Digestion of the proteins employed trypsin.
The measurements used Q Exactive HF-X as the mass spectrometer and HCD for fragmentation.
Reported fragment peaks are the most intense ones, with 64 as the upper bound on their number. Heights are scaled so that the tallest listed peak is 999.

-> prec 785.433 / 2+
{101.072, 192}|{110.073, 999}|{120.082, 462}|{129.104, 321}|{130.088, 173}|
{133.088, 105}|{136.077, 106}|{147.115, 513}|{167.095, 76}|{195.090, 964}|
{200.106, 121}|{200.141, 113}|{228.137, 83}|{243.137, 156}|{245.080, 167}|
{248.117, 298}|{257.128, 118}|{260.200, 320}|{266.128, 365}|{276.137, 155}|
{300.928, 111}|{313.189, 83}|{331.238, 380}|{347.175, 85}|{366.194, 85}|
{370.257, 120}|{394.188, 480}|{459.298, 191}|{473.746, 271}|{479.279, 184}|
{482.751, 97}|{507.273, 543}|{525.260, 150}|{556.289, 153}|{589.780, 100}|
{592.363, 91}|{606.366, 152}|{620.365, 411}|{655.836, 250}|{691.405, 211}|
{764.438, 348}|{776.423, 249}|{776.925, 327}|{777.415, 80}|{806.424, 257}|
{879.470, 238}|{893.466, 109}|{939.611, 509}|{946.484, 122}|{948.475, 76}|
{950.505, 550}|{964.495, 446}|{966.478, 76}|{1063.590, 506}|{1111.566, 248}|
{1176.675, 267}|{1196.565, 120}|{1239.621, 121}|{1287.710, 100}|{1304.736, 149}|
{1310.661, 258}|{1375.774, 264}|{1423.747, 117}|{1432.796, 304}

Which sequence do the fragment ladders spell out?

The precursor has m/z 785.433 and charge 2+, which gives a neutral mass of 1568.851 Da.

y-ion ladder, read starting at the C-terminus, from H2O plus a proton (19.018):
y1 147.115: +128.097 = K
y2 260.200: +113.085 = L/I
y3 331.238: +71.038 = A
y4 459.298: +128.060 = Q
y5 606.366: +147.068 = F
y7 764.438: +158.072 = possibly A + S, or G + T (order not shown)
y8 879.470: +115.032 = D
y9 950.505: +71.035 = A
y10 1063.590: +113.085 = L/I
y11 1176.675: +113.085 = L/I
y12 1304.736: +128.061 = Q
y13 1375.774: +71.038 = A
y14 1432.796: +57.022 = G
Remaining mass between the last y ion and MH+: 137.06 = H

Series: b; read from: N-terminus; start: a proton (1.007):
b2 195.090: +194.083 = possibly G + H (order not shown)
b3 266.128: +71.038 = A
b4 394.188: +128.060 = Q
b5 507.273: +113.085 = L/I
b6 620.365: +113.092 = L/I
b8 806.424: +186.059 = possibly A + D, or E + G (order not shown)
b9 893.466: +87.042 = S
b10 964.495: +71.029 = A
b11 1111.566: +147.071 = F
b12 1239.621: +128.055 = Q
b13 1310.661: +71.040 = A
b14 1423.747: +113.086 = L/I
Gap between the last b ion and the whole peptide (MH+, less water): 128.10 = K

Sequence matched: HGAQLLADSAFQALK (theoretical mass 1568.831 Da). Telling L from I takes more than these masses.

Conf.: confident, 99%
Matched peaks: {"101.072": "imm Q", "110.073": "imm H", "120.082": "imm F", "129.104": "y1-H2O", "130.088": "y1-NH3", "147.115": "y1", "167.095": "a2", "195.090": "b2", "200.106": "internal AQ", "248.117": "b3-H2O", "257.128": "internal GAQ", "260.200": "y2", "266.128": "b3", "276.137": "internal FQ", "313.189": "internal AQL", "331.238": "y3", "347.175": "internal AFQ", "366.194": "a4", "394.188": "b4", "459.298": "y4", "473.746": "b10-H2O^2", "479.279": "a5", "482.751": "b10^2", "507.273": "b5", "556.289": "b11^2", "592.363": "a6", "606.366": "y5", "620.365": "b6", "655.836": "b13^2", "764.438": "y7", "776.423": "p-H2O^2", "776.925": "p-NH3^2", "806.424": "b8", "879.470": "y8", "893.466": "b9", "946.484": "b10-H2O", "950.505": "y9", "964.495": "b10", "1063.590": "y10", "1111.566": "b11", "1176.675": "y11", "1239.621": "b12", "1287.710": "y12-NH3", "1304.736": "y12", "1310.661": "b13", "1375.774": "y13", "1423.747": "b14", "1432.796": "y14"}